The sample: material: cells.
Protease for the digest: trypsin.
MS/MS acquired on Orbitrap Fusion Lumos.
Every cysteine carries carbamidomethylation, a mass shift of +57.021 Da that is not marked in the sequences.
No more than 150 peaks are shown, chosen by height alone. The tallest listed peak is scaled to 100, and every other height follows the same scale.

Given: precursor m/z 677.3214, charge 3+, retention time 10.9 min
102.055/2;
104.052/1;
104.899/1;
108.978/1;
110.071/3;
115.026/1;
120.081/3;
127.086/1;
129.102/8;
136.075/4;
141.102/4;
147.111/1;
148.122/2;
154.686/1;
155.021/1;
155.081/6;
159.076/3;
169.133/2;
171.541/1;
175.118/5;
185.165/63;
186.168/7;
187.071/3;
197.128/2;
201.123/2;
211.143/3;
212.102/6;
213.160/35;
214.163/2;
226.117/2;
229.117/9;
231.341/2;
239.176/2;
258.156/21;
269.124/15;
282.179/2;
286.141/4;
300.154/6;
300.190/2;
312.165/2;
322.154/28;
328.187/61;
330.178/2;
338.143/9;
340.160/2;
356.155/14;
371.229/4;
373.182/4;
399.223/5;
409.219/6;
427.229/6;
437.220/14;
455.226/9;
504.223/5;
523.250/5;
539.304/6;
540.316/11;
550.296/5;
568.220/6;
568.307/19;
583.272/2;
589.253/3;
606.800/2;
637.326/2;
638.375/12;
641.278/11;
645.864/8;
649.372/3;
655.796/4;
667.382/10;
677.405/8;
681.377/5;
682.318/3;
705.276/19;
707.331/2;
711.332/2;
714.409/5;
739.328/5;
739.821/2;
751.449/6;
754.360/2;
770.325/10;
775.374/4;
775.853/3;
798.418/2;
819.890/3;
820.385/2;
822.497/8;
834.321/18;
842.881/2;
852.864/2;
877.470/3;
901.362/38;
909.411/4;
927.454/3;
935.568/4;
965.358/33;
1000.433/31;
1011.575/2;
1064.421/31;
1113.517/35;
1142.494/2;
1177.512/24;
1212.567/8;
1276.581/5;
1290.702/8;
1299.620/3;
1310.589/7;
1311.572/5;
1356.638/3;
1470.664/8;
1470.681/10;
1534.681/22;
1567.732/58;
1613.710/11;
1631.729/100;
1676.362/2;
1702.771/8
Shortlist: {"VLDAPGGGSVLVMEHMDM[Oxidation]R": "98%"}
Calculated monoisotopic mass: 2028.9431 Da; Precursor mass error: -0.4 ppm; Intensity explained: 74%; Bonds covered: 15 of 18; Order not shown by the fragments: V1-L2, M16-D17
Matched peaks:
102.055 imm E
104.052 imm M
110.071 imm H
127.086 int. PG-CO
155.081 int. PG
159.076 int. DA-CO
175.118 y1+
185.165 a2+
186.168 a2+ M+1
187.071 int. DA
201.123 int. LD-CO
212.102 int. PGG
213.160 b2+
214.163 b2+ M+1
226.117 int. APG
229.117 int. LD
258.156 y2-CH4SO+
269.124 int. PGGG
300.154 int. LDA
300.190 a3+
322.154 y2+
328.187 b3+
356.155 int. PGGGS
371.229 a4+
373.182 y3-CH4SO+
399.223 b4+
455.226 int. PGGGSV
504.223 y4-CH4SO+
568.220 y4+
589.253 y9++
641.278 y5-CH4SO+
682.318 y11++
705.276 y5+
707.331 y13-CH4SO++
739.328 y13++
754.360 b9+
770.325 y6-CH4SO+
834.321 y6+
842.881 y16-H2O++
901.362 y7-CH4SO+
909.411 y17++
965.358 y7+
1000.433 y8-CH4SO+
1064.421 y8+
1113.517 y9-CH4SO+
1177.512 y9+
1276.581 y10+
1299.620 y11-CH4SO+
1356.638 y12-CH4SO+
1470.681 y14-CH4SO+
1534.681 y14+
1567.732 y15-CH4SO+
1613.710 y15-H2O+
1631.729 y15+
1702.771 y16+